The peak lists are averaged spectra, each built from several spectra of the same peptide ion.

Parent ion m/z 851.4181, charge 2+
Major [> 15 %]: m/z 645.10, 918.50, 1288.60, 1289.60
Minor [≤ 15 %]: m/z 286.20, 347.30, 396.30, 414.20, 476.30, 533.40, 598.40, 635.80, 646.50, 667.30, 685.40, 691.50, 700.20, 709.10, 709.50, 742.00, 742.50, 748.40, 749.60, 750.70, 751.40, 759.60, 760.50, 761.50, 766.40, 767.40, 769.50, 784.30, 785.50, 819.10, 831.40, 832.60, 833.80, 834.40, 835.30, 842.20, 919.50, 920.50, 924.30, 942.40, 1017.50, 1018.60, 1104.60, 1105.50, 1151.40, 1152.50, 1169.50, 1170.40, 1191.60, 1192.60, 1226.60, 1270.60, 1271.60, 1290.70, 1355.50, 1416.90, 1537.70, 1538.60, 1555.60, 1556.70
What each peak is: y12 = 1288.60, y12 isotope = 1289.60, y8 = 918.50, y12 2+ = 645.10, y8 isotope = 919.50, b8 = 784.30, b8-H2O or y14 2+ = 766.40, b4-H2O = 396.30, y13 2+ = 709.10, y10 = 1104.60, y12-H2O = 1270.60, b4 = 414.20, b12-NH3 = 1169.50, y10 isotope = 1105.50, b10 = 942.40, y6-H2O = 742.50, b3 = 286.20, b12-NH3 isotope = 1170.40
Top candidate: GIDQSPVSASEDVEIR (0.55); alternatively GIDQSPSVASEDVEIR (0.25); alternatively GIDQPSVSASEDVEIR (0.05)
The peaks leave doubt about the order of one residue pair.

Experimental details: Source organism: Gallus gallus. The method of fragmentation was CID. Fragment masses are of low resolution, good to about 0.5 m/z.